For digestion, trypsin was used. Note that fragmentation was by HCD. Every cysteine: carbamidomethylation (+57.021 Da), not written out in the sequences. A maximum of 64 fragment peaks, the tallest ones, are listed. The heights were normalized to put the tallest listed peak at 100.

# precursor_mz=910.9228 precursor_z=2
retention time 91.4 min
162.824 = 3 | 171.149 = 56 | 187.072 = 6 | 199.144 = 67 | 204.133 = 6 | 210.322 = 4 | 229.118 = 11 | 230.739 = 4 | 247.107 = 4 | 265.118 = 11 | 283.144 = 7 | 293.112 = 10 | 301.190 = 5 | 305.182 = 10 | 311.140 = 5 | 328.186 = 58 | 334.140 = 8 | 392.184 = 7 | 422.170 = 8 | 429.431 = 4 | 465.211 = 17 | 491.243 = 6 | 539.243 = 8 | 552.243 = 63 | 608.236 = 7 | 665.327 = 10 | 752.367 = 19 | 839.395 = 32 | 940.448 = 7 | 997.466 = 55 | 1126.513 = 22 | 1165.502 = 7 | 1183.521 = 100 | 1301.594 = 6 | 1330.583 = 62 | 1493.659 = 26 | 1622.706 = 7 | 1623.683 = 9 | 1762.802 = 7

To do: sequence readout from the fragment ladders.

Precursor m/z 910.9228 at 2+ works out to 1819.831 Da neutral mass.

y series | from C-terminus | start H2O + H+ (19.018):
y2 204.133: +185.115 = a gap consistent with G + K
y3 305.182: +101.049 = T
y4 465.211: +160.029 = C(+57.02)
y5 552.243: +87.032 = S
y6 665.327: +113.084 = L/I
y7 752.367: +87.040 = S
y8 839.395: +87.028 = S
y9 940.448: +101.053 = T
y10 997.466: +57.018 = G
y11 1126.513: +129.047 = E
y12 1183.521: +57.008 = G
y13 1330.583: +147.062 = F
y14 1493.659: +163.076 = Y
y15 1622.706: +129.047 = E
From the end of the y ladder to the whole peptide (MH+): 198.13 = possibly V + V

b ions: N-terminus first, starting mass one proton (1.007):
b2 199.144: +198.137 = possibly V + V
b3 328.186: +129.042 = E
b4 491.243: +163.057 = Y

These singly charged ions give only part of the sequence: (198.137 Da)EYFGEGTSSLSCT(185.115 Da). Mass does not tell L from I, so L stands for either.

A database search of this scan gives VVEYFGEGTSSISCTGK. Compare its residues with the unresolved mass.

- VV: calculated 198.137, observed 198.137
- GK: calculated 185.116, observed 185.115
The whole peptide comes to 1819.830 Da, against 1819.831 measured.

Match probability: 99%
Fragment assignments:
- a2, 171.149
- int. GE, 187.072
- b2, 199.144
- y2, 204.133
- int. VE, 229.118
- int. EY-CO, 265.118
- int. YF-CO, 283.144
- int. EY, 293.112
- y3, 305.182
- int. YF, 311.140
- b3, 328.186
- int. FGE, 334.140
- int. VEY, 392.184
- y4, 465.211
- b4, 491.243
- y5, 552.243
- y6, 665.327
- y7, 752.367
- y8, 839.395
- y9, 940.448
- y10, 997.466
- y11, 1126.513
- y12-H2O, 1165.502
- y12, 1183.521
- y13, 1330.583
- y14, 1493.659
- y15, 1622.706